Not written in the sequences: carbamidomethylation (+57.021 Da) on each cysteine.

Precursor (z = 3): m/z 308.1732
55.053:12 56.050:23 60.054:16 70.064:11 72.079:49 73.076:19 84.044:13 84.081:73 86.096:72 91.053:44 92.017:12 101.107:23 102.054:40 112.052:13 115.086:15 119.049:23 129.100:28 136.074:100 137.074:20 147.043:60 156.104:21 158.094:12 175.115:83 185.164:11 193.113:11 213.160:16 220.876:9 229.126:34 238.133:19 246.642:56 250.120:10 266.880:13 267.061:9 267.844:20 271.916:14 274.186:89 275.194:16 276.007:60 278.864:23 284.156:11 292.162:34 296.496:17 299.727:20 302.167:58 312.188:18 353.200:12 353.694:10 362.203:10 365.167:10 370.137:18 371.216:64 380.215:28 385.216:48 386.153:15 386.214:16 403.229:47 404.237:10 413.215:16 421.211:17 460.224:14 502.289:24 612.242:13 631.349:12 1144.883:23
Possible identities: {"YKEVEVR": "99%"}
PTMs: none | Elemental formula: C41H67N11O13 | Monoisotopic mass: 921.4920 Da | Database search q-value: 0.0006 | Protein: Putative pterin-4-alpha-carbinolamine dehydratase (phhB, I3R6Z6) | Location: 61-67 | Organism: Haloferax mediterranei | Order taken from the database: none
Assigned peaks: 72.079 is immonium V | 84.044 is immonium E-H2O | 84.081 is immonium K-NH3 | 101.107 is immonium K | 102.054 is immonium E | 136.074 is immonium Y | 158.094 is y(1)-NH3+ | 175.115 is y(1)+ | 193.113 is y(3)-H2O++ | 274.186 is y(2)+ | 292.162 is b(2)+ | 302.167 is prec-H2O+++ | 371.216 is y(6)-H2O++ | 380.215 is y(6)++ | 385.216 is y(3)-H2O+ | 403.229 is y(3)+ | 421.211 is b(3)+ | 502.289 is y(4)+ | 631.349 is y(5)+

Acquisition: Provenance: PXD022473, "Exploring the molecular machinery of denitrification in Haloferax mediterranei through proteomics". Sample: Haloferax mediterranei ATCC 33500. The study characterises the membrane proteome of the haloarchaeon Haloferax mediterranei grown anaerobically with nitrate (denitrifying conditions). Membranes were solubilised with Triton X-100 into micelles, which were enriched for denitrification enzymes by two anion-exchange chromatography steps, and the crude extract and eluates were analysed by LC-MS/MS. Sample conditions: strain: R-4 (ATCC 33500); material: membrane fraction (detergent micelles); genotype: wild type; treatment: anaerobic with 50 mM nitrate (denitrifying); time: 6 days anaerobic incubation; medium: 20% salt water with 0.5% yeast extract; extract: Triton X-100 solubilised membrane proteins; method: reversed-phase peptide LC, positive ESI QTOF, Auto MS/MS. Proteins were digested with trypsin. Note that fragmentation was by CID.